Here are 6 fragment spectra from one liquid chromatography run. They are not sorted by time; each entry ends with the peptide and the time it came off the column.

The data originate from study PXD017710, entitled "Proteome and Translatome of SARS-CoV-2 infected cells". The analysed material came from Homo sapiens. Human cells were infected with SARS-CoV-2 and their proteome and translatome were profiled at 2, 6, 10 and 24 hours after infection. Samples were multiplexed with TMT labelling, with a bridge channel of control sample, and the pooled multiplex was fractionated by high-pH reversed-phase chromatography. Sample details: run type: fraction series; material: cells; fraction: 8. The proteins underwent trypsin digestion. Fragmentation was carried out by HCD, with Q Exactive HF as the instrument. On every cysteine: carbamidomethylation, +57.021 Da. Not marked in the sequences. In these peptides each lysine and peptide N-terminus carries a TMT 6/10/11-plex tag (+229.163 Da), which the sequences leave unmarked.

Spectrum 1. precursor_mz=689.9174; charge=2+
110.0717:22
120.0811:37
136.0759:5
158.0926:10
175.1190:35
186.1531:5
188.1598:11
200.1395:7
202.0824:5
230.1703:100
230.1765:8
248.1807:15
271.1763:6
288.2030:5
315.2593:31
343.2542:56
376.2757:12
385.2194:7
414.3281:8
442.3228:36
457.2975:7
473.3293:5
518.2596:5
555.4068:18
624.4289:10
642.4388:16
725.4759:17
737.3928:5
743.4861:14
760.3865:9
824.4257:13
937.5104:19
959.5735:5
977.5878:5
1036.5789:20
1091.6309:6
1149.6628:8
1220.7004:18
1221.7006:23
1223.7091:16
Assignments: 175.1190 y1 +R | 288.2030 y2 +I | 737.3928 y6 | 824.4257 y7 +S | 937.5104 y8 +L | 1036.5789 y9 +V | 343.2542 b1 +L | 442.3228 b2 +V | 555.4068 b3 +L | 642.4388 b4 +S | 743.4861 b5 +T | 977.5878 b7 +FS | 1091.6309 b8 +N | 158.0926 y1-NH3 | 271.1763 y2-NH3 | 385.2194 y3-NH3 | 624.4289 b4-H2O | 725.4759 b5-H2O | 959.5735 b7-H2O | 315.2593 a1 | 414.3281 a2 | 202.0824 internal-SN | 120.0811 immonium F | 230.1703 cleaved tag
Proposed peptides:
- LVLSTFSNIR	99%
tR = 99.4 min

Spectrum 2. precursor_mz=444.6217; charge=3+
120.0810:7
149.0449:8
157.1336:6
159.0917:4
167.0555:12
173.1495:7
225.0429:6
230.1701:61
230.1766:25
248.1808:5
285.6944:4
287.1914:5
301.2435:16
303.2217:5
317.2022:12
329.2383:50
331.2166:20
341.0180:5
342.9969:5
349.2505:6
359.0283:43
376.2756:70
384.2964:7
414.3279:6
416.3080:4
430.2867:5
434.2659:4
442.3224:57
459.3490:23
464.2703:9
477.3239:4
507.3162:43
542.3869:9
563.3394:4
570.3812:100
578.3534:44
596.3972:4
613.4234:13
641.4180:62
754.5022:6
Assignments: 376.2756 y1 +K | 507.3162 y2 +M | 578.3534 y3 +A | 329.2383 b1 +V | 442.3224 b2 +I | 570.3812 b3 +Q | 641.4180 b4 +A | 754.5022 b5 +L | 301.2435 a1 | 414.3279 a2 | 542.3869 a3 | 613.4234 a4 | 230.1701 cleaved tag
Proposed peptides:
- VIQALAMK	99%
tR = 89.3 min

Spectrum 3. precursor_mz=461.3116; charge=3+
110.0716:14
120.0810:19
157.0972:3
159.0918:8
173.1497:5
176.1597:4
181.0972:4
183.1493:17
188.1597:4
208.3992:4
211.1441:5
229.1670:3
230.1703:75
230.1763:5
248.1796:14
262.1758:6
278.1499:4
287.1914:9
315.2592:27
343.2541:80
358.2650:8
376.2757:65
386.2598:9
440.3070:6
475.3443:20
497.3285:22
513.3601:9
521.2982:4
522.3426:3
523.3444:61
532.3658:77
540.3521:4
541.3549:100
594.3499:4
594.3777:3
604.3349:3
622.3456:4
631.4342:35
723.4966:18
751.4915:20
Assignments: 376.2757 y1 +K | 475.3443 y2 +V | 532.3658 y3 +G | 631.4342 y4 +V | 343.2541 b1 +I | 440.3070 b2 +P | 541.3549 b3 +T | 751.4915 b5 +PI | 358.2650 y1-H2O | 523.3444 b3-H2O | 315.2592 a1 | 513.3601 a3 | 723.4966 a5 | 157.0972 internal-VG | 183.1493 internal-PI-CO | 211.1441 internal-PI | 230.1703 cleaved tag
Proposed peptides:
- IPTPIVGVK	99%
tR = 90.5 min

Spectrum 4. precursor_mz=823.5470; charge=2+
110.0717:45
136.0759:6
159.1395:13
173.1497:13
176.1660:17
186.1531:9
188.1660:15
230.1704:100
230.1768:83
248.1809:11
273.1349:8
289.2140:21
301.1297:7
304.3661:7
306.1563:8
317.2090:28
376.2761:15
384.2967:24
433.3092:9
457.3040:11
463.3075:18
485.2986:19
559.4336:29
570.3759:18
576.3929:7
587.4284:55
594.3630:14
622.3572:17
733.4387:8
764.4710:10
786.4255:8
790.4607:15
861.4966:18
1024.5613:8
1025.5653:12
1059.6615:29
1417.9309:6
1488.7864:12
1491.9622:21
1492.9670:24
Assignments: 376.2761 y1 +K | 463.3075 y2 +S | 576.3929 y3 +I | 764.4710 y5 +ST | 1059.6615 y8 +PVV | 587.4284 b1 +K | 559.4336 a1 | 230.1704 cleaved tag
Proposed peptides:
- KPVVSTISK	99%
tR = 49.1 min

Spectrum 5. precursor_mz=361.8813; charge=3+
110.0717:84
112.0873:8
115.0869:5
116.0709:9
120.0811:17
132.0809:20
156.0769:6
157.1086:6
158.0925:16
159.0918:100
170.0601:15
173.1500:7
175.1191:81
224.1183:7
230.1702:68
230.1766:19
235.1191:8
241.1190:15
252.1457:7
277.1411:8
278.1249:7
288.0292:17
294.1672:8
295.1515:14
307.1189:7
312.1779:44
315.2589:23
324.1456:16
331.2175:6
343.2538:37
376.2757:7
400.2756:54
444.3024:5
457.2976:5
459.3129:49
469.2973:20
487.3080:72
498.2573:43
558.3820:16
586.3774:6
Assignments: 175.1191 y1 +R | 312.1779 y2 +H | 498.2573 y3 +W | 343.2538 b1 +I | 400.2756 b2 +G | 487.3080 b3 +S | 586.3774 b4 +V | 157.1086 y1-H2O | 158.0925 y1-NH3 | 294.1672 y2-H2O | 295.1515 y2-NH3 | 241.1190 y3-NH3++ | 469.2973 b3-H2O | 315.2589 a1 | 459.3129 a3 | 558.3820 a4 | 324.1456 internal-WH | 110.0717 immonium H | 112.0873 immonium R-NH3 | 159.0918 immonium W | 230.1702 cleaved tag
Proposed peptides:
- IGSVWHR	99%
tR = 39.6 min

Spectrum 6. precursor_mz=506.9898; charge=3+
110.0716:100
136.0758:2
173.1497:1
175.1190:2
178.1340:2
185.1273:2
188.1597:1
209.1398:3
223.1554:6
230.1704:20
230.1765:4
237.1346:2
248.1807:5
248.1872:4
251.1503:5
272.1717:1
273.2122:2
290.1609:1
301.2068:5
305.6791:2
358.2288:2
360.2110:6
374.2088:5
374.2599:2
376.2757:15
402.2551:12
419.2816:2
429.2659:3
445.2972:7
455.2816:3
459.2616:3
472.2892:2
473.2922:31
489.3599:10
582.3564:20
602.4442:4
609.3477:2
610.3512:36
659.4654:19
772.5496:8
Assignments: 376.2757 y1 +K | 489.3599 y2 +L | 602.4442 y3 +L | 659.4654 y4 +G | 772.5496 y5 +L | 301.2068 b1 +A | 402.2551 b2 +T | 473.2922 b3 +A | 610.3512 b4 +H | 305.6791 b4++ | 374.2088 b5++ +H | 459.2616 b7++ +LG | 455.2816 b3-H2O | 273.2122 a1 | 374.2599 a2 | 445.2972 a3 | 582.3564 a4 | 223.1554 internal-HL-CO | 251.1503 internal-HL | 110.0716 immonium H | 230.1704 cleaved tag
Proposed peptides:
- ATAHHLGLLK	99%
tR = 37.5 min